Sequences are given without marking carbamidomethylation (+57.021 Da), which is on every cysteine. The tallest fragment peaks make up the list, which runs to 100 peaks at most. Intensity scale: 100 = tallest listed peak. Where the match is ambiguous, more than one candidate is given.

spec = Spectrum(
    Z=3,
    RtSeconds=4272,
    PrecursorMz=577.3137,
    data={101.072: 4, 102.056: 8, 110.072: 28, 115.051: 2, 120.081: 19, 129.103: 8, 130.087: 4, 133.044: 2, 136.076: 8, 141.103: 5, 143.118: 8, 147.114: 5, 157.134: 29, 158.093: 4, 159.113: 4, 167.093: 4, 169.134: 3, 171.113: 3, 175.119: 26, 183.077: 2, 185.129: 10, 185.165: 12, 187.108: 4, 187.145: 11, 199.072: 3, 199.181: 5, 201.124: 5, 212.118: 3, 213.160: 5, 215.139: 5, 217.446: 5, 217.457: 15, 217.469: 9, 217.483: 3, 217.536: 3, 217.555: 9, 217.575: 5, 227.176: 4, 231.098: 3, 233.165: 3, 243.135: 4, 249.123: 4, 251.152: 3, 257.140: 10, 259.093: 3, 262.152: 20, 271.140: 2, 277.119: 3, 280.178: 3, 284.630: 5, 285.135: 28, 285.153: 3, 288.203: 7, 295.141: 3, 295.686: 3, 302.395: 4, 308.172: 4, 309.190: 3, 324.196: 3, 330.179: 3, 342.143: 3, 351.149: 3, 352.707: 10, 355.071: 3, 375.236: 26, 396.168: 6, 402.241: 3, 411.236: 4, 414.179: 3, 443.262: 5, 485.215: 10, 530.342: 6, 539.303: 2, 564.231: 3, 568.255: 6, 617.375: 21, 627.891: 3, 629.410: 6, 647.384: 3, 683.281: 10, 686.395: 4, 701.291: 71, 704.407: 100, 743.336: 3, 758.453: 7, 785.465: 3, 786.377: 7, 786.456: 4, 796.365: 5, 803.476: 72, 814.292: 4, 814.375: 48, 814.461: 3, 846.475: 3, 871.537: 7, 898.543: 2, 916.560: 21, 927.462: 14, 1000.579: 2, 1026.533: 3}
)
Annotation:
704.407,y5
803.476,y6
701.291,b6
814.375,b7
285.135,b2
110.072,H immonium
375.236,y3
175.119,y1
916.560,y7
617.375,y4
262.152,y2
120.081,F immonium
927.462,b8
185.165,internal LV-CO
257.140,a2
485.215,b4
352.707,y5^2
683.281,b6-H2O
102.056,E immonium
786.377,a7
568.255,b5-H2O
396.168,b3-H2O
284.630,b5-H2O^2
796.365,b7-H2O
443.262,internal SK[+114.0429]I
199.181,internal IL-CO
201.124,internal IS
213.160,internal LV
686.395,y5-H2O
786.456,y6-NH3
187.108,internal VS
227.176,internal IL
249.123,internal FE-CO
159.113,internal VS-CO
158.093,y1-NH3
402.241,y6^2
414.179,b3
277.119,internal FE
785.465,y6-H2O
351.149,b6^2
309.190,y4^2
342.143,b6-H2O^2
1026.533,b9
330.179,internal SK[+114.0429]
898.543,y7-H2O
Candidate sequences:
* HFEATDILVSK[+114.0429]ISR, 99%
Modified residues: a diglycine remnant of ubiquitin on K11
Formula: C76H124N22O24
Monoisotopic mass: 1728.9159 Da
Error: +2.0 ppm
Explained intensity: 70%
Bonds covered: 11 of 13
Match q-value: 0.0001
Protein: Eukaryotic translation initiation factor 5B (EIF5B, O60841)
Location: 1175-1188
Organism: Homo sapiens
Residues the ladder does not order: H1-F2, T5-D6

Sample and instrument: The sample analysed here came from Homo sapiens. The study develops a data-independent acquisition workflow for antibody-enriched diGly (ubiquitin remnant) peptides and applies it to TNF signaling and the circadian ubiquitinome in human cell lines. Sample details: strain: U2OS; material: cells; treatment: MG132 (proteasome inhibitor); dose: 10 µM; time: 4 h; medium: DMEM with 10% fetal bovine serum; extract: diGly (K-ε-GG) antibody enrichment; fraction: pool P2. Cleavage enzyme: trypsin. Spectra were recorded on Q Exactive using HCD fragmentation.